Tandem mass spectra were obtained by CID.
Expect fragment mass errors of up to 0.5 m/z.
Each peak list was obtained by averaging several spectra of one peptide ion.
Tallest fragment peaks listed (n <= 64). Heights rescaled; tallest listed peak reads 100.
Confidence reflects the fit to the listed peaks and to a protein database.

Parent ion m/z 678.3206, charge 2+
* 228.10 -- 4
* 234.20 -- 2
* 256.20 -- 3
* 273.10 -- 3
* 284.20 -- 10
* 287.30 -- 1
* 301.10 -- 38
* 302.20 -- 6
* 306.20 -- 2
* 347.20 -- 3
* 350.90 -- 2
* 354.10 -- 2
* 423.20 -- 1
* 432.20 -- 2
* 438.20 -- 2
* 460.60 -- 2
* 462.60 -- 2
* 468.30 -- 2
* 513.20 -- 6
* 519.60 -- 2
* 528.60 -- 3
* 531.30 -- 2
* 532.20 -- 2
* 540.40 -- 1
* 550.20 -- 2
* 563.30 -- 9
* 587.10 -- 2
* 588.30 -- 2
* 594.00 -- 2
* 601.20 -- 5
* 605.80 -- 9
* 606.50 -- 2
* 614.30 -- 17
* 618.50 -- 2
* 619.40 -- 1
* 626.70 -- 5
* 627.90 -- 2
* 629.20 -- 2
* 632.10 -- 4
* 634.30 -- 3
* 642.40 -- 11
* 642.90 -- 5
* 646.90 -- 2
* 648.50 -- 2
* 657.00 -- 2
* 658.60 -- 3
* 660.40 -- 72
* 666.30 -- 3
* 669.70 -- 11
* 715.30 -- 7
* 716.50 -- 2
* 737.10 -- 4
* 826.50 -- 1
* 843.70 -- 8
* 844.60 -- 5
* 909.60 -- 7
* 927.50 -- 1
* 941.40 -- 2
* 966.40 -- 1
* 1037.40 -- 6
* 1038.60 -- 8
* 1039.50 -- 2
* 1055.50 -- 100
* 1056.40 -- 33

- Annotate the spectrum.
  m/z 601.20: y6
m/z 715.30: y7 +N
m/z 1055.50: y10 +PDK
m/z 301.10: b2 +YH
m/z 513.20: b4 +PD
m/z 966.40: b8
m/z 273.10: a2
m/z 1056.40: y10 13C

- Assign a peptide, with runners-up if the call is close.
  YHPDKNPNAGDK
Confidence in the match: 0.99

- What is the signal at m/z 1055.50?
  What appears at m/z 1055.50 is y10, namely the last 10 residues (PDKNPNAGDK), charge 1+.

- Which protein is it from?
  Mitochondrial protein import protein mas5 (mas5, O74752), residues 33 to 44.

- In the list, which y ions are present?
  y6, y7 and y10.

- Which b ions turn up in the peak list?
  b2, b4 and b8.